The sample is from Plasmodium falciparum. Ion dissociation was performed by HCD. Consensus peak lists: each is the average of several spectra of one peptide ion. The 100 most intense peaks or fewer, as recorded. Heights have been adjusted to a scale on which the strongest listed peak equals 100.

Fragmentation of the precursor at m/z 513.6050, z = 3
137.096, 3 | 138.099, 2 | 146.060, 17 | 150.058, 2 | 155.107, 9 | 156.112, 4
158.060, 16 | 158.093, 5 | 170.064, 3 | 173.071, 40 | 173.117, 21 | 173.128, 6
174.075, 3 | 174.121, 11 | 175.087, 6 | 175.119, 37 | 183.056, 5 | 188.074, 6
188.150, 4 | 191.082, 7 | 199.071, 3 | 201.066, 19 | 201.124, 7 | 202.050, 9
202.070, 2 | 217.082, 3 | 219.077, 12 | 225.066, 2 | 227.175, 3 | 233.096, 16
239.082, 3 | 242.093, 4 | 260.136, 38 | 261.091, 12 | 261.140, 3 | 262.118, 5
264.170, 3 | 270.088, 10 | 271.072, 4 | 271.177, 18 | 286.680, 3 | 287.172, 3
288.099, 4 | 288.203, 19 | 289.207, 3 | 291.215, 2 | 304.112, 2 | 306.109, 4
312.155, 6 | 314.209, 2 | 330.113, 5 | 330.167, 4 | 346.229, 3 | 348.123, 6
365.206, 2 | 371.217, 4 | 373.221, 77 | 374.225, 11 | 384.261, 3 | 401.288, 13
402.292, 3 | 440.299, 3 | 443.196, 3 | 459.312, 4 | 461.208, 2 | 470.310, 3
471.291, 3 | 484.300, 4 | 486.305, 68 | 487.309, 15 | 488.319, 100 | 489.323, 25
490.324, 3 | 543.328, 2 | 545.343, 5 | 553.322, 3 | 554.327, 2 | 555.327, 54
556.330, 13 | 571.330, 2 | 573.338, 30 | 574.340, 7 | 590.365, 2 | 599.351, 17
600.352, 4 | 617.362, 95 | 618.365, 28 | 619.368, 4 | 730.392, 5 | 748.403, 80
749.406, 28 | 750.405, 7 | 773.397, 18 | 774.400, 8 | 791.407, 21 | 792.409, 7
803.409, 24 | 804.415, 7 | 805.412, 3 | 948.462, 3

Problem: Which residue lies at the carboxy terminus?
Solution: The residue is arginine (R).

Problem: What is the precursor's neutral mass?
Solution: 1537.793 Da, found by subtracting 1.00728 from the m/z and multiplying the difference by 3.

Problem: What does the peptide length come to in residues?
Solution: It contains 11 residues.

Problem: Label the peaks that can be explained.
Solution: y1 at 175.119, y2 at 288.203, y3 at 401.288, y4 at 488.319, y5 at 617.362, b1 at 260.136, b2 at 373.221, b3 at 486.305, b4 at 573.338, y1-NH3 at 158.093, y2-NH3 at 271.177, y3-NH3 at 384.261, y4-H2O at 470.310, y4-NH3 at 471.291, y5-H2O at 599.351, y7-H2O at 948.462, b4-H2O at 555.327, a4 at 545.343, int(LS-CO) at 173.128, int(ES-H2O) at 199.071, int(LS) at 201.124, int(ES) at 217.082, int(LL) at 227.175, int(ESI-H2O) at 312.155, int(LLS) at 314.209, int(ESI) at 330.167, b1 13C at 261.140, y2 13C at 289.207, b2 13C at 374.225, y3 13C at 402.292, b3 13C at 487.309, y4 13C at 489.323, y4 13C2 at 490.324, b4-H2O 13C at 556.330, b4 13C at 574.340, y5-H2O 13C at 600.352, y5 13C at 618.365, y5 13C2 at 619.368

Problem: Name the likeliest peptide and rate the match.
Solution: [iTRAQ4plex]-DLLSW[Oxidation]M[Oxidation]ESIIR, almost certain, 99%

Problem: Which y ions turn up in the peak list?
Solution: y1, y2, y3, y4 and y5.

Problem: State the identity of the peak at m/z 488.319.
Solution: mz=488.319; ion=y4; description=the last 4 residues (SIIR), charge 1+